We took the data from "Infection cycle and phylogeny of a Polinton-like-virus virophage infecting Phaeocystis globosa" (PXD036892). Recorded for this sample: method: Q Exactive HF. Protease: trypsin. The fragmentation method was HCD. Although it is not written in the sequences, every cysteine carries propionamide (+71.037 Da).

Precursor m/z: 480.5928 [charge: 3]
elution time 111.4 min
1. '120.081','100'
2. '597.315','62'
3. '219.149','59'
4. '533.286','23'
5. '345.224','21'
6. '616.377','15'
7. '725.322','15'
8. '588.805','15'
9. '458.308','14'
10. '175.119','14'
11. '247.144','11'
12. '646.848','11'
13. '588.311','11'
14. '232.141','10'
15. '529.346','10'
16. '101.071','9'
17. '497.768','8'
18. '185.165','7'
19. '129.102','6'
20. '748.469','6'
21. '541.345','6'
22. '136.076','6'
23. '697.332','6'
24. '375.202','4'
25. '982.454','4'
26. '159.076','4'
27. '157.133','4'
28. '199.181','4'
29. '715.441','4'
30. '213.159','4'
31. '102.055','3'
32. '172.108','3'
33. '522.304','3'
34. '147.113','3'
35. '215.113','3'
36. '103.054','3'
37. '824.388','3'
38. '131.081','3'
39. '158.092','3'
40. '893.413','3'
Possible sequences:
1) FVQAGAEVSALLGR with a sodium ion in place of a proton (+21.982 Da); the site is not settled (probable)
Neutral mass: 1438.757 Da
Ion assignments: 120.081: immonium F | 597.315: y12^2 | 219.149: a2 | 533.286: y11^2 | 345.224: y3 | 616.377: y6 | 725.322: b7 | 588.805: y12-NH3^2 | 458.308: y4 | 175.119: y1 | 247.144: b2 | 646.848: y13^2 | 588.311: y12-H2O^2 | 232.141: y2 | 529.346: y5 | 101.071: immonium Q | 497.768: y10^2 | 697.332: a7 | 375.202: b3 | 982.454: b10 | 159.076: internal SA | 715.441: y7 | 215.113: y2-NH3 | 824.388: b8 | 131.081: internal SA-CO | 158.092: y1-NH3 | 893.413: b9-H2O